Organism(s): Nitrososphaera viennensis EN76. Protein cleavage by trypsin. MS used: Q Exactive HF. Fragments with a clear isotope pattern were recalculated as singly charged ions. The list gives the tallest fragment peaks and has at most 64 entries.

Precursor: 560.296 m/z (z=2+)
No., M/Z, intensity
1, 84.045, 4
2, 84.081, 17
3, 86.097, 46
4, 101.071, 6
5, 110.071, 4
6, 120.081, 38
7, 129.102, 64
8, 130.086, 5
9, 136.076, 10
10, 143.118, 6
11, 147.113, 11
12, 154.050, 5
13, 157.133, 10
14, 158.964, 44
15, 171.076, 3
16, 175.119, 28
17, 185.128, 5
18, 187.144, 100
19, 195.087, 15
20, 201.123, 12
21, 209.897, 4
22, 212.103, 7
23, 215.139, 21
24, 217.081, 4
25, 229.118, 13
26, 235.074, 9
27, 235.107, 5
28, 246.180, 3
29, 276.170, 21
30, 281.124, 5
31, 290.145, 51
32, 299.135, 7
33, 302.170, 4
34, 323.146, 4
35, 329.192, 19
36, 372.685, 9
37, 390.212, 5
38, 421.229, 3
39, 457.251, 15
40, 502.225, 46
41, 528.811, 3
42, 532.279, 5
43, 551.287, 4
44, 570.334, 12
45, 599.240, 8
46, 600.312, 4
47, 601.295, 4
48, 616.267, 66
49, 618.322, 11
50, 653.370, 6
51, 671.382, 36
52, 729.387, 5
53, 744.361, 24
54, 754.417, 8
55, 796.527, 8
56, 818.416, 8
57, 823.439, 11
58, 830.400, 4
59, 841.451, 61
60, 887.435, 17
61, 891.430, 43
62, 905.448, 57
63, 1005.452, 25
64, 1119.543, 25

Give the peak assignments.
ion	m/z
y1	175.119
y3	329.192
y4	457.251
y5	570.334
y6	671.382
y7	818.416
y8	905.448
b2	215.139
b3	302.170
y6-18	653.370
y7-64	754.417
y8-64	841.451
y8-18	887.435
b8-18	830.400
a2	187.144
precursor-18^2	551.287
imm(Q-17)	84.045
imm(L/I)	86.097
imm(Q)	101.071

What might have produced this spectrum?
TLSM[+15.9949]TLQGPR - 99%

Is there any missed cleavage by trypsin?
None.

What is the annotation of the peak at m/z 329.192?
For m/z 329.192, the assignment is y3: the last 3 residues (GPR), charge 1+.

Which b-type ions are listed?
b2 and b3.

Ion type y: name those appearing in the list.
y1, y3, y4, y5, y6, y7 and y8.